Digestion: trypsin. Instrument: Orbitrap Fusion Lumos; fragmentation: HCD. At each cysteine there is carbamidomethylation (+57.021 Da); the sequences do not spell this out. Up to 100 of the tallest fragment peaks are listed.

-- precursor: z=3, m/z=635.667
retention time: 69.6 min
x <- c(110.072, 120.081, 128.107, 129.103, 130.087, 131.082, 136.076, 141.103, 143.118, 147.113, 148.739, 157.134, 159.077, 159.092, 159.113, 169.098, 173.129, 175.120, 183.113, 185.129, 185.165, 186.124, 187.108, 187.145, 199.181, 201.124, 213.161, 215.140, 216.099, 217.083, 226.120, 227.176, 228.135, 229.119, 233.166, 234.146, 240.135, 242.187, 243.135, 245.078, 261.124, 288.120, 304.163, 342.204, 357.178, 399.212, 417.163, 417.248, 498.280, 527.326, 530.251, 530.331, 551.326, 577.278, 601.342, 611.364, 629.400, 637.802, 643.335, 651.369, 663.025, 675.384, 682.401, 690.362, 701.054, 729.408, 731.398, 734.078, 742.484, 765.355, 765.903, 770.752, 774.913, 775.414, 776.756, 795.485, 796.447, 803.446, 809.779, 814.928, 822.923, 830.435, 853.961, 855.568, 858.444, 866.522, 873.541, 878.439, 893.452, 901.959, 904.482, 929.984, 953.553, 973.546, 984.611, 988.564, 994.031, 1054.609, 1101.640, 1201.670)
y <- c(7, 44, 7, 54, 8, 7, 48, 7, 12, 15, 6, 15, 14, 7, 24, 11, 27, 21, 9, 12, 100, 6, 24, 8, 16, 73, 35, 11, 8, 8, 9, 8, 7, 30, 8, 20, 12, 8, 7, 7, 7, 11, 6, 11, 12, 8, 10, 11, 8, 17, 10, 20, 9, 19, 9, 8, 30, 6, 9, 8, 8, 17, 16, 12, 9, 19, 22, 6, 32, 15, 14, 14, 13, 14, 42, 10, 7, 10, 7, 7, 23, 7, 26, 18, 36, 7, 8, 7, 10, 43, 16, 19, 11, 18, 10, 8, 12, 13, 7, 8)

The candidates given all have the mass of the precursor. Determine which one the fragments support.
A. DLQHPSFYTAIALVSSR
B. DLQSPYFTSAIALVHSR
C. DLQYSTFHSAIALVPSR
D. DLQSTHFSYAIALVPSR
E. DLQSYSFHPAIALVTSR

Selected: B, DLQSPYFTSAIALVHSR.

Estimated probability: 0.99
Fragment annotation: H immonium (110.07), F immonium (120.08), Y immonium (136.08), y1 (175.12), a2 (201.12), b2 (229.12), b3 (357.18), y3 (399.21), y4 (498.28), y11²⁺ (601.34), y5 (611.36), y6 (682.40), y13²⁺ (731.40), y14-H2O²⁺ (765.90), y14²⁺ (774.91), y14²⁺+i (775.41), y7 (795.49), y15-NH3²⁺ (830.44), y8 (866.52), y9 (953.55), y10 (1054.61), y11 (1201.67)
Probably mixed in: VSANNDAEIGKLIAEAMR [z=3] - b2 (187.11), y5 (577.28), y6 (690.36), y7 (803.45), y9 (988.56)